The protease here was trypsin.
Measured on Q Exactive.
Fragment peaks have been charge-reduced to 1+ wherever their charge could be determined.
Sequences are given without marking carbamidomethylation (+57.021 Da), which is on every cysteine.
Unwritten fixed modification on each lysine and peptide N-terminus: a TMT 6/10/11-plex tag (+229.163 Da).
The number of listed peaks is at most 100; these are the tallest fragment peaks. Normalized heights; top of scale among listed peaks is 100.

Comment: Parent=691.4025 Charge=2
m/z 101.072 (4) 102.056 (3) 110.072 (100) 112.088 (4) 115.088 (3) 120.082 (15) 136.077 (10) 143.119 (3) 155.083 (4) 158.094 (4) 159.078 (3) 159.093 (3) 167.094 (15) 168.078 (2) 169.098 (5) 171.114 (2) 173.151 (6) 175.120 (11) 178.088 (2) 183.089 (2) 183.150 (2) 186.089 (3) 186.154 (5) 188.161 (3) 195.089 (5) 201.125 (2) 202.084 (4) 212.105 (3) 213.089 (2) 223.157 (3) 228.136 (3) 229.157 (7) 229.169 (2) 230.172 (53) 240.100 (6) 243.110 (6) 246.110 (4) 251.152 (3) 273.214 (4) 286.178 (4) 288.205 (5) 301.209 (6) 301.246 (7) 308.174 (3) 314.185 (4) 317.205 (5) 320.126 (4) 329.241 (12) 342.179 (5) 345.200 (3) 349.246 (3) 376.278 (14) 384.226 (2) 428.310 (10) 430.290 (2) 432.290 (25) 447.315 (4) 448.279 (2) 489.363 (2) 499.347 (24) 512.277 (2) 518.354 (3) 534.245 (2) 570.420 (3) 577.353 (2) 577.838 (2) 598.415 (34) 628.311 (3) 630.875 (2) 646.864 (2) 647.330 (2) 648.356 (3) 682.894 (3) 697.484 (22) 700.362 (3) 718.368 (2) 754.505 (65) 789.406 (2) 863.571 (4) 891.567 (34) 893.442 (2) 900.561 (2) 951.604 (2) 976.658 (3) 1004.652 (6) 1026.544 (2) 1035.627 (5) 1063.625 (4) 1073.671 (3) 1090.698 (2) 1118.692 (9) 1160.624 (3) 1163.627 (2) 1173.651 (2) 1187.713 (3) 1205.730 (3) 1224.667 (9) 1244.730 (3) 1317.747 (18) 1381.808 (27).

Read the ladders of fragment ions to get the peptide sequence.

The 2+ precursor ion, m/z 691.4025, has neutral mass 1380.790 Da.

For the b series, read from the N-terminus and start from a proton (1.007):
b1 329.241: +328.234 = V with the terminal +229.16
b2 428.310: +99.069 = V
b3 499.347: +71.037 = A
b4 598.415: +99.068 = V
b5 697.484: +99.069 = V
b6 754.505: +57.021 = G
b7 891.567: +137.062 = H
b8 1004.652: +113.085 = L/I
b9 1118.692: +114.040 = N
b10 1205.730: +87.038 = S
Spacing between the final b ion and MH+ minus water: 158.06 = a gap (could be A + S, or G + T, in either order)

From these steps alone: VVAVVGHLNS{158.06}. Any L could be I.

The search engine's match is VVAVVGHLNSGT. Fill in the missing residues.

158.06: GT, 158.069 by calculation
The peptide's calculated mass is 1380.793 Da.

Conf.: 0.99
Explained peaks: 628.31 [y6] | 329.24 [b1] | 428.31 [b2] | 499.35 [b3] | 598.42 [b4] | 697.48 [b5] | 754.51 [b6] | 891.57 [b7] | 1004.65 [b8] | 1118.69 [b9] | 1205.73 [b10] | 102.06 [y1-H2O] | 159.08 [y2-H2O] | 246.11 [y3-H2O] | 1187.71 [b10-H2O] | 1244.73 [b11-H2O] | 301.25 [a1] | 570.42 [a4] | 863.57 [a7] | 976.66 [a8] | 1090.70 [a9] | 682.89 [p-NH3(2+)] | 1381.81 [p] | 143.12 [int(VA-CO)] | 167.09 [int(GH-CO)] | 171.11 [int(VA)] | 195.09 [int(GH)] | 202.08 [int(NS)] | 223.16 [int(HL-CO)] | 228.14 [int(LN)] | 251.15 [int(HL)] | 308.17 [int(GHL)] | 110.07 [immonium H] | 230.17 [whole tag]